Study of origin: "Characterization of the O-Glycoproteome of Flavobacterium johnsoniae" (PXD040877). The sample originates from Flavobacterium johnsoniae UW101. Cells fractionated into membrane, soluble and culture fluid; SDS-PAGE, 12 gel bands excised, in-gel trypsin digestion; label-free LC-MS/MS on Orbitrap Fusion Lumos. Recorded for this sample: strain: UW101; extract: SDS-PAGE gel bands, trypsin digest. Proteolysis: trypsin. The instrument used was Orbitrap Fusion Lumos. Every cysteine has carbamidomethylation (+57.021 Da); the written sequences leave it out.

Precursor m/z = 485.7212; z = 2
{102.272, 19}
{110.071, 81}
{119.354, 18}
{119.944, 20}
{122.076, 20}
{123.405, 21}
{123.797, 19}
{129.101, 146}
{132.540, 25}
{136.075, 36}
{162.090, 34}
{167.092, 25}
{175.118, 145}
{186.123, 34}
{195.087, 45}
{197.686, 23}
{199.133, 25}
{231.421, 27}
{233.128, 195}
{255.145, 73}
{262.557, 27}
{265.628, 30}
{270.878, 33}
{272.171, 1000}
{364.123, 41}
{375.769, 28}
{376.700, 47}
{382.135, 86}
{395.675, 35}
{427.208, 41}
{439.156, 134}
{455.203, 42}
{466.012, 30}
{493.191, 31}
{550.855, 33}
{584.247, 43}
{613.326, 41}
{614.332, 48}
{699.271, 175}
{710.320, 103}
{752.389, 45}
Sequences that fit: {"[+26.0157]-AYGHEDPR": "probable, 85%"}
PTMs: an acetaldehyde adduct on the N-terminus
Mass error: -2.7 ppm
Explained intensity: 73%
Bond coverage: 5 of 7
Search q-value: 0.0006
Protein match: Cell division protein FtsA (ftsA, A5FIX0)
Location: 313-320
Observed mass: 969.428 Da
Order taken from the database: A1-Y2, G3-H4
What each peak is: H immonium at 110.071 | Y immonium at 136.075 | GH-CO internal at 167.092 | y1 at 175.118 | GH internal at 195.087 | a2 at 233.128 | y2-NH3 at 255.145 | y2 at 272.171 | HED-H2O internal at 364.123 | HED internal at 382.135 | a4 at 427.208 | GHED internal at 439.156 | b4 at 455.203 | b5 at 584.247 | b6 at 699.271 | y6 at 710.320